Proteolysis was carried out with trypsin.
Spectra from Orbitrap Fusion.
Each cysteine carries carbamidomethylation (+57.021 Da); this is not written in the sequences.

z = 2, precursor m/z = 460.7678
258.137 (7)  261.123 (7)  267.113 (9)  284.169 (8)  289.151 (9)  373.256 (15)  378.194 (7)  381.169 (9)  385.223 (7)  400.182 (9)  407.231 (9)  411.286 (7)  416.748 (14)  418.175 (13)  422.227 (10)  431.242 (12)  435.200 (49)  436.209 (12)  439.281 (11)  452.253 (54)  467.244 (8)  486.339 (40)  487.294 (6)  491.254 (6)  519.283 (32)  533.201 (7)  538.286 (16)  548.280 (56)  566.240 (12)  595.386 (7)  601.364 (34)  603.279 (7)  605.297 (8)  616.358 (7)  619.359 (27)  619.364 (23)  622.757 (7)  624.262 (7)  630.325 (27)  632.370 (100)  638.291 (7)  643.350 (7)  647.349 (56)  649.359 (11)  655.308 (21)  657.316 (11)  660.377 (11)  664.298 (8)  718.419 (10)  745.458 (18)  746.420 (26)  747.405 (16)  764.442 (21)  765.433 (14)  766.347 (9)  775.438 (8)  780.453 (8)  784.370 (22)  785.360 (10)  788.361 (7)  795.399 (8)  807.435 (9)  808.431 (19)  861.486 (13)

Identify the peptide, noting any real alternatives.
1) RYDIVVR - 0.99

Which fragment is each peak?
373.256 -> y3, 418.175 -> b3-NH3, 435.200 -> b3, 452.253 -> precursor-NH3^2+, 486.339 -> y4, 548.280 -> b4, 601.364 -> y5, 619.359 -> a5, 630.325 -> b5-NH3, 647.349 -> b5, 746.420 -> b6, 747.405 -> y6-NH3, 764.442 -> y6

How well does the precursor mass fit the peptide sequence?
That is an error of -3.2 ppm, since the calculated m/z is 460.7693.

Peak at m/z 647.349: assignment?
m/z 647.349 is labelled b5, which refers to the first 5 residues (RYDIV), charge 1+.

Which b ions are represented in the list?
b3, b4, b5 and b6.

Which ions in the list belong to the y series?
y3, y4, y5 and y6.